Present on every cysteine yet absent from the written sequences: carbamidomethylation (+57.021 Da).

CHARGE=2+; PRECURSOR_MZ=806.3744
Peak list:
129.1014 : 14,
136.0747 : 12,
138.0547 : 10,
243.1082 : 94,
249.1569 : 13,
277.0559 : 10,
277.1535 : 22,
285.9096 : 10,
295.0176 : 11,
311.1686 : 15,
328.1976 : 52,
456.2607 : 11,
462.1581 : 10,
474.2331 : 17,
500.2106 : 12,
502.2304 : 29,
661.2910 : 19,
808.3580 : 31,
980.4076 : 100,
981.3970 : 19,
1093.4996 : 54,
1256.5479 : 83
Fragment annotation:
  661.29 y6
  808.36 y7 +F
  980.41 y9 +GD
  1093.50 y10 +I
  1256.55 y11 +Y
  243.11 b3 +AGN
  129.10 y1-18
  502.23 b5-17
  277.15 internal-IY
  136.07 imm. Y
Best hit: AGNIYIGDFGNNDNK
How sure: 0.90
Mods: none
Chemical formula: C69H102N20O25
Cleavages seen: 6 of 14
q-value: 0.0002
From protein: Uncharacterized protein (SAMN05444388_102506, A0A1M5JFT4)
Residues: 100-114
Species: Flavobacterium johnsoniae
Precursor neutral mass: 1610.734 Da

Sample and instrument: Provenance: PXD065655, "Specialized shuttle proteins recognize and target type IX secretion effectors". The sample material stems from Flavobacterium johnsoniae. Digested with trypsin. Acquisition was done on Q Exactive Plus. Processing: isotope clusters collapsed and converted to charge 1; other peaks left as measured.